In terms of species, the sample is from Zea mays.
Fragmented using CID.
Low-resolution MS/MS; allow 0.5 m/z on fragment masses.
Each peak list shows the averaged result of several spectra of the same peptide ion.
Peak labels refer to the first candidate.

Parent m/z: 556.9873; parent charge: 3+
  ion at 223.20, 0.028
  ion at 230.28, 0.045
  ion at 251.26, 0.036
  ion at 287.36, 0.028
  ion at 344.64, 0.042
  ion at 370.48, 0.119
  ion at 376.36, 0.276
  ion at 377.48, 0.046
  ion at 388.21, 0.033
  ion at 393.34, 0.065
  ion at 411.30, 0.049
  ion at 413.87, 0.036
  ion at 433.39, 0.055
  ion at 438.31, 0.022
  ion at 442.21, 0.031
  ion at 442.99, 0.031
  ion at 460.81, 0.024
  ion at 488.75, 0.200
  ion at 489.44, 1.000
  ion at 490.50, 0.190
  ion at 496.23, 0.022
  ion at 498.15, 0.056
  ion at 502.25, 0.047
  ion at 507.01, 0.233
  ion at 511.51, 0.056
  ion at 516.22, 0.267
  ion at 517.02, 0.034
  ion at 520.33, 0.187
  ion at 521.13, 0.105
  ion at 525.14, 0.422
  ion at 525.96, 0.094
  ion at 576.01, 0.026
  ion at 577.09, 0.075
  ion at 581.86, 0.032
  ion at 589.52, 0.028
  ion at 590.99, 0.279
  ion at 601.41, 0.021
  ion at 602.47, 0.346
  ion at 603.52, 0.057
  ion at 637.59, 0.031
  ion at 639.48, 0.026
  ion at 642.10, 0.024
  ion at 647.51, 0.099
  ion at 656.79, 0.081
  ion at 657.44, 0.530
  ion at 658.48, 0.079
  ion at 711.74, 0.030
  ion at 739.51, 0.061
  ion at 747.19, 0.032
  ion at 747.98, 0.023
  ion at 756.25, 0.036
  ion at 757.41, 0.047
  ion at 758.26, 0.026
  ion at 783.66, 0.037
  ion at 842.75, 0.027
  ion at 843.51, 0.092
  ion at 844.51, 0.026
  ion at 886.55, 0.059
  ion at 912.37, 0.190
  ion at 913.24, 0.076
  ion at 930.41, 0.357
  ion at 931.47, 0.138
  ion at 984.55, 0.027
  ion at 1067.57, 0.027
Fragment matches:
| m/z | ion |
|---|---|
| 376.36 | y1 +K(tmt) |
| 489.44 | y2 +I |
| 602.47 | y3 +I |
| 739.51 | y4 +H |
| 370.48 | y4++ |
| 507.01 | y6++ +WS |
| 287.36 | b1 +(tmt)-G |
| 388.21 | b2 +T |
| 657.44 | b5 +PGD |
| 843.51 | b6 +W |
| 930.41 | b7 +S |
| 1067.57 | b8 +H |
| 590.99 | b9++ +I |
| 647.51 | b10++ +I |
| 377.48 | y1 isotope |
| 490.50 | y2 isotope |
| 603.52 | y3 isotope |
| 658.48 | b5 isotope |
| 844.51 | b6 isotope |
| 931.47 | b7 isotope |
What it could be: {"(tmt)-GTPGDWSHIIK(tmt)": "99%"}
Theoretical neutral mass: 1667.9401 Da
Intensity explained: 58%
Bonds covered: 8 of 10
Order not shown by the fragments: P3-D5